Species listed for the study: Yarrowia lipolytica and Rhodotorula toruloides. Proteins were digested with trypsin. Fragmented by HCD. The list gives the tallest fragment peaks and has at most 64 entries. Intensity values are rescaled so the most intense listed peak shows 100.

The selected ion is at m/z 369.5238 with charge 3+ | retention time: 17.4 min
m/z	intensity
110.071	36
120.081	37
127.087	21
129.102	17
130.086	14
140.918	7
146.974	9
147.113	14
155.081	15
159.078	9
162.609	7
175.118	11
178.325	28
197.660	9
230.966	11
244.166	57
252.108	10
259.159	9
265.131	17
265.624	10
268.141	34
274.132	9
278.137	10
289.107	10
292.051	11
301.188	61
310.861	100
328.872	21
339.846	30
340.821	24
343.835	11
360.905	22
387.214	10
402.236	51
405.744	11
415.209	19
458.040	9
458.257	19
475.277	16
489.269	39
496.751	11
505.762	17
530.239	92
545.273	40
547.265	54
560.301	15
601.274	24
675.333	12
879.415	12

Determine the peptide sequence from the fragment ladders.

At charge 3+, a precursor m/z of 369.5238 gives a neutral mass of 1105.550 Da.

Series: y; read from: C-terminus; start: water plus a proton (19.018):
y1 147.113: +128.095 = K
y2 244.166: +97.053 = P
y3 301.188: +57.022 = G
y4 402.236: +101.048 = T
y5 489.269: +87.033 = S
y6 560.301: +71.032 = A
y7 675.333: +115.032 = D
Final y -> MH+: 431.22 = residues left unassigned

What the steps support is [431.22 Da]DASTGPK; they leave the rest open.

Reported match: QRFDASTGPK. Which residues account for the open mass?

QRF accounts for the 431.22 gap (calc. 431.228).
Its calculated mass is 1105.552 Da, and the precursor gives 1105.550.

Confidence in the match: 99%
Peak identities: 147.11 (y1+), 244.17 (y2+), 301.19 (y3+), 402.24 (y4+), 489.27 (y5+), 560.30 (y6+), 675.33 (y7+), 547.27 (b4+), 274.13 (b4++), 129.10 (y1-H2O+), 130.09 (y1-NH3+), 268.14 (b2-NH3+), 415.21 (b3-NH3+), 530.24 (b4-NH3+), 265.13 (b4-H2O++), 265.62 (b4-NH3++), 601.27 (b5-NH3+), 127.09 (int. GP-CO), 155.08 (int. GP), 159.08 (int. AS), 120.08 (immonium F)